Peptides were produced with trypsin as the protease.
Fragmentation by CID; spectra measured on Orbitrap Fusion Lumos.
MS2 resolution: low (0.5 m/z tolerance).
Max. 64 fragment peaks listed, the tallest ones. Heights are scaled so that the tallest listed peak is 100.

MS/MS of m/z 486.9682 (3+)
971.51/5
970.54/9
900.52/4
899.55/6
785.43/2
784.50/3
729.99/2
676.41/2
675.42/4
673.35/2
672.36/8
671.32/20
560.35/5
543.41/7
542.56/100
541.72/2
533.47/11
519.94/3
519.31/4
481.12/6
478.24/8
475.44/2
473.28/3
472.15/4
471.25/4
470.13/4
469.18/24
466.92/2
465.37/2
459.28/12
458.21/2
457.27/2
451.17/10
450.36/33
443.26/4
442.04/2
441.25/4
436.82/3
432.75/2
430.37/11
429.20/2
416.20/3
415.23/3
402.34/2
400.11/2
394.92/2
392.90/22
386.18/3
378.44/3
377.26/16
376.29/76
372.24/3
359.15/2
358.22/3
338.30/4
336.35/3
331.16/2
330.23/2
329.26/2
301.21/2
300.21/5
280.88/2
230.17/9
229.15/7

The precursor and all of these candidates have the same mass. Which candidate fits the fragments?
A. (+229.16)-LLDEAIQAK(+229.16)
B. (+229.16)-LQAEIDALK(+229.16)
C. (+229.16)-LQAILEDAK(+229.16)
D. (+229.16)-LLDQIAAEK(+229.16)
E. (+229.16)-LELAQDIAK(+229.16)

Answer: B, (+229.16)-LQAEIDALK(+229.16). The counts of b and y ions that match are 1 for A, 13 for B, 5 for C, 1 for D and 9 for E.

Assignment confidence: near certain
Peak identities: b8++ (542.56), y1 (376.29), b6++ (450.36), b5++ (392.90), b4 (671.32), y1 isotope (377.26), y6++ (459.28), b8-H2O++ (533.47), b7 (970.54), b4 isotope (672.36), b6 (899.55), y3 (560.35), b7 isotope (971.51), b2 (471.25), y4 (675.42), y4++ (338.30), b5 (784.50), y1-H2O (358.22), y4 isotope (676.41), y5++ (394.92), b5 isotope (785.43)